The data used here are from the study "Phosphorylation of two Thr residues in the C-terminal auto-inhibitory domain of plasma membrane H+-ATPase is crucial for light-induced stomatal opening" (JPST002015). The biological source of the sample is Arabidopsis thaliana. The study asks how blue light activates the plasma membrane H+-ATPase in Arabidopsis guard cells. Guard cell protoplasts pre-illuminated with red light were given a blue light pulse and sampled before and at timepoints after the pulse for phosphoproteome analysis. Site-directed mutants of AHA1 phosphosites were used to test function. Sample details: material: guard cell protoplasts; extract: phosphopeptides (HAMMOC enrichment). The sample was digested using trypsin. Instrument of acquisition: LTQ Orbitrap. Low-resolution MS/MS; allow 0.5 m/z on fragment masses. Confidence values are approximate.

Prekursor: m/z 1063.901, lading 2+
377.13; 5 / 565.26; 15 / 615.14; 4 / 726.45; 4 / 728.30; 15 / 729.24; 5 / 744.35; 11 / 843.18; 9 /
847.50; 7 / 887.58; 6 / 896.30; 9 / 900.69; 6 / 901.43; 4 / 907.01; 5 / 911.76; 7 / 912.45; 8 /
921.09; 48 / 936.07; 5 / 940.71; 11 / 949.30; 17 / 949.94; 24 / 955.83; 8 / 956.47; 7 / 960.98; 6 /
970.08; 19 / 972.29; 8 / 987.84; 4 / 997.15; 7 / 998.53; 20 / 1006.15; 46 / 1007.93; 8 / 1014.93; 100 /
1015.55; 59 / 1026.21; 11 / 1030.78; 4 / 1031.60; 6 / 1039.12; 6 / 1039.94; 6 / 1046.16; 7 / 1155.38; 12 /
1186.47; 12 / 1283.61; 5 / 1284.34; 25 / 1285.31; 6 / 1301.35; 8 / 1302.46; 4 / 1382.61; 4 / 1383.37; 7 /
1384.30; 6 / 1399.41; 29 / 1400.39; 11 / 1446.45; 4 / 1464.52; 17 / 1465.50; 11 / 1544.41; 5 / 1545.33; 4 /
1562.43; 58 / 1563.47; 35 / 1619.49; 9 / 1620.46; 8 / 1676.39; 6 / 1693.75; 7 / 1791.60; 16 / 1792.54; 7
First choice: VEEKEES(ph)DEEDYGGDFGL [near certain]
Elemental formula: C86H124N19O42P; Theoretical neutral mass: 2125.7889 Da; Backbone bonds with an ion: 13 of 17; Precursor neutral mass: 2125.787 Da
Ion assignments:
ion	m/z
y6	565.26
b5	615.14
y7	728.30
y7 13C	729.24
b6	744.35
y8	843.18
b15-H3PO4++	847.50
b15++	896.30
b16-H3PO4++	921.09
y16-H2O++	940.71
b17-H3PO4++	949.30
y16++	949.94
b16++	970.08
y9	972.29
b17++	998.53
precursor-H3PO4++	1014.93
b8	1026.21
b9	1155.38
b10-H3PO4	1186.47
b10	1284.34
b11-H3PO4	1301.35
b11-H3PO4 13C	1302.46
y12	1383.37
y12 13C	1384.30
b11	1399.41
b11 13C	1400.39
b12-H3PO4	1464.52
b12-H3PO4 13C	1465.50
b12-H2O	1544.41
b12-H2O 13C	1545.33
b12	1562.43
b12 13C	1563.47
b13	1619.49
b13 13C	1620.46
b14	1676.39
b15-H3PO4	1693.75
b15	1791.60
b15 13C	1792.54